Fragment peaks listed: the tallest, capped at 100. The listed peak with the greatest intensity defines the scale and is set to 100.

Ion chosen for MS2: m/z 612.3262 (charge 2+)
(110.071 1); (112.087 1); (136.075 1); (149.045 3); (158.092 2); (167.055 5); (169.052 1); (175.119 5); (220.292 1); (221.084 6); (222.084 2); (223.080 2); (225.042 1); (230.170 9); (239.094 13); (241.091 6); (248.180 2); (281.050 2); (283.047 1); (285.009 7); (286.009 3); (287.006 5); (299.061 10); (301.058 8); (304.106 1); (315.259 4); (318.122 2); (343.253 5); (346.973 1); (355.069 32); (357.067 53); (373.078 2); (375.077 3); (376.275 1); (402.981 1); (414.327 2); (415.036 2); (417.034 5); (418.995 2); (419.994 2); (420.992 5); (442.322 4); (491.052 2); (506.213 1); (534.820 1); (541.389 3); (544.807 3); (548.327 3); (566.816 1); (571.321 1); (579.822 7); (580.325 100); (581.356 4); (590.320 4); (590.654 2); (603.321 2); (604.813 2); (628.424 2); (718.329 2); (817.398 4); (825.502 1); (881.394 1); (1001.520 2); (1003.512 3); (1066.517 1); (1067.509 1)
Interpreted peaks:
y1 +R 175.119
y7 881.394
b1 +[TMT6plex]-I 343.253
b2 +V 442.322
b3 +V 541.389
b4 +S 628.424
y1-NH3 158.092
y2-NH3 318.122
y6-CH4SO 718.329
y7-CH4SO 817.398
b6-CH4SO 825.502
a1 315.259
a2 414.327
parent-CH4SO++ 580.325
parent-H2O++ 603.321
R-NH3 immonium 112.087
whole tag 230.170
Interpretation: [TMT6plex]-IVVSM[Oxidation]NC[Carbamidomethyl]R
Certainty: fairly high, 90%
Mods: a TMT 6/10/11-plex tag on the N-terminus, oxidation on M5 and carbamidomethylation on C7 | Calculated mass: 1222.6365 Da | Error: +1.1 ppm | Matched intensity: 39% | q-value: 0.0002 | Taxon: Oceanidesulfovibrio marinus | Observed mass: 1222.638 Da | Stretches of unproven order: M5-C7

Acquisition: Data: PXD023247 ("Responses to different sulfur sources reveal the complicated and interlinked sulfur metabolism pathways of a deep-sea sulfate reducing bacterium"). Sample origin: Oceanidesulfovibrio marinus. Sample conditions: run type: fraction series; strain: CS1; material: cells. Protease used: trypsin. Spectra were recorded on Q Exactive Plus using HCD fragmentation.